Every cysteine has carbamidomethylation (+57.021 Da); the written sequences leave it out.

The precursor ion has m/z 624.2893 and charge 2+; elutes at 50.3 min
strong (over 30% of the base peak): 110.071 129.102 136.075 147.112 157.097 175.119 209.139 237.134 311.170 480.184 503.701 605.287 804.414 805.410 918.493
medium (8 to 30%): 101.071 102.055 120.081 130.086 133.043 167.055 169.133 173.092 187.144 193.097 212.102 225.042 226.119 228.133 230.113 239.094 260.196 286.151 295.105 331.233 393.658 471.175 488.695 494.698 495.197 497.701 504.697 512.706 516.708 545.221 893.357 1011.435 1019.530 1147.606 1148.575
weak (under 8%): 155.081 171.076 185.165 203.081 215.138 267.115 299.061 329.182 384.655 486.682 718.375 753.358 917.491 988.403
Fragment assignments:
- y1+ +K, 147.112
- y2+ +L, 260.196
- y6+, 753.358
- y8+ +EE, 1011.435
- b2+ +HV, 237.134
- b8++, 494.698
- y1-H2O+, 129.102
- y1-NH3+, 130.086
- a2+, 209.139
- Imm-E, 102.055
- Imm-H, 110.071
- Imm-F, 120.081
- Imm-C(cam), 133.043
- b8++ 13C, 495.197
Proposed peptide: HVEEFGECLK
Confidence: fairly high, 90%
Lower-ranked matches: nothing close
Modifications: only the fixed ones | Cleavages seen: 4 of 9 | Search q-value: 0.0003 | Neutral mass: 1246.564 Da | Residues whose order the peaks leave open: H1-V2, F5-C8

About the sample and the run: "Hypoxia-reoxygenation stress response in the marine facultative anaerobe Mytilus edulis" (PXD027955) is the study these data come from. Biological source: Mytilus edulis. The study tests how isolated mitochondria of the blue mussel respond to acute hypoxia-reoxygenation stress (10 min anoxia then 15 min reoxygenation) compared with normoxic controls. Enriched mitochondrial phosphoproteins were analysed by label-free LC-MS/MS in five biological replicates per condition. Sample details: material: digestive gland mitochondria; extract: phosphoprotein enrichment; treatment: hypoxia-reoxygenation (10 min anoxia, 15 min reoxygenation). Digested with trypsin. Analysis was carried out on Q Exactive.